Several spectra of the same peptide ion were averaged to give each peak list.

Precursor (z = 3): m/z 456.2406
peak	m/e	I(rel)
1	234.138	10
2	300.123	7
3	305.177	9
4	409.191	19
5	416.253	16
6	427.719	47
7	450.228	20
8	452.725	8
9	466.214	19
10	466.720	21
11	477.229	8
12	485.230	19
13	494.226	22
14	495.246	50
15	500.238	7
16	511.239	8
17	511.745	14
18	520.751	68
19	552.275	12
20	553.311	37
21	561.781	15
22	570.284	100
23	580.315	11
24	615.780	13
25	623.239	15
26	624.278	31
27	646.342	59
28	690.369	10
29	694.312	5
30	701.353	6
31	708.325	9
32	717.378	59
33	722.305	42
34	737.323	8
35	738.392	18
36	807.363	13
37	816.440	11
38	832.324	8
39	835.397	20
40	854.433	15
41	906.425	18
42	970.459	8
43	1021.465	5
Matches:
* QVVADHANNLASK	99%
Mods: none; Calculated monoisotopic mass: 1365.7001 Da; Explained intensity: 60%; Cleavages seen: 9 of 12; Residues whose order the peaks leave open: Q1-V2, N9-L10, S12-K13
Peak labels: y2+ = 234.14 | int(ANN) = 300.12 | y3+ = 305.18 | b8-H2O++ = 409.19 | y8++ = 427.72 | p-H2O+++ = 450.23 | b9-H2O++ = 466.21 | b9-H2O++ isotope = 466.72 | y9++ = 485.23 | b5-H2O+ = 495.25 | y10-H2O++ = 511.75 | y10++ = 520.75 | y11++ = 570.28 | y6+ = 646.34 | y7+ = 717.38 | b8+ = 835.40 | y8+ = 854.43

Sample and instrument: Source species: Zea mays. The data were collected using CID fragmentation.